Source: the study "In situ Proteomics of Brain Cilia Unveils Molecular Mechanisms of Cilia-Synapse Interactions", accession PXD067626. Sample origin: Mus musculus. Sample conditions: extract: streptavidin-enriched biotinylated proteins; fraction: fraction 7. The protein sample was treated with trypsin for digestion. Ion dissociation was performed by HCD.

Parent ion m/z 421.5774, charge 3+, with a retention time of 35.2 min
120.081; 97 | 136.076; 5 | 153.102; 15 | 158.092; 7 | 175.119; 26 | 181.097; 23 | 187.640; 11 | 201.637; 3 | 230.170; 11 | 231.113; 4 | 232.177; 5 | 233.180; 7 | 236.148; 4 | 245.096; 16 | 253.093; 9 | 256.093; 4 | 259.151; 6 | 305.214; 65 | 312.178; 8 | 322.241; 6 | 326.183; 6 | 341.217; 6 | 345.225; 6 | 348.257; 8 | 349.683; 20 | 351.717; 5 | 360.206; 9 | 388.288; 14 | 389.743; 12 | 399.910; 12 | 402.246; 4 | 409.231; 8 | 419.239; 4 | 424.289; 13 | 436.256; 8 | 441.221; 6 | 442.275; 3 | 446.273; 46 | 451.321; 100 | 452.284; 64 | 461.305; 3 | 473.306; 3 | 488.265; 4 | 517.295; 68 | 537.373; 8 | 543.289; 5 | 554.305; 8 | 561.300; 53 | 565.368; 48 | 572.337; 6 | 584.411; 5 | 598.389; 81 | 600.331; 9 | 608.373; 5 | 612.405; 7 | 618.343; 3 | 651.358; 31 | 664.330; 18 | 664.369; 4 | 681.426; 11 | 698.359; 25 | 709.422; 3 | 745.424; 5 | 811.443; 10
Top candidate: [TMTpro]-FIHDTGLR, 99%
Mods: a TMTpro tag on the N-terminus
Formula: C51[13C]7H92N14[15N]2O15
Calculated mass: 1261.7104 Da
Matched intensity: 47%
Bonds covered: 7 of 7
Taxon: Mus musculus
Stretches of unproven order: none
Ion assignments: 120.081: Imm-F, 305.214: cleaved tag, 452.284: b1, 561.300: y5, 565.368: b2, 446.273: y4, 175.119: y1, 698.359: y6, 349.683: y6²⁺, 424.289: a1, 811.443: y7, 253.093: int(HD), 537.373: a2, 409.231: b4²⁺, 158.092: y1-NH3, 345.225: y3, 543.289: y5-H2O, 351.717: b3²⁺, 488.265: b6²⁺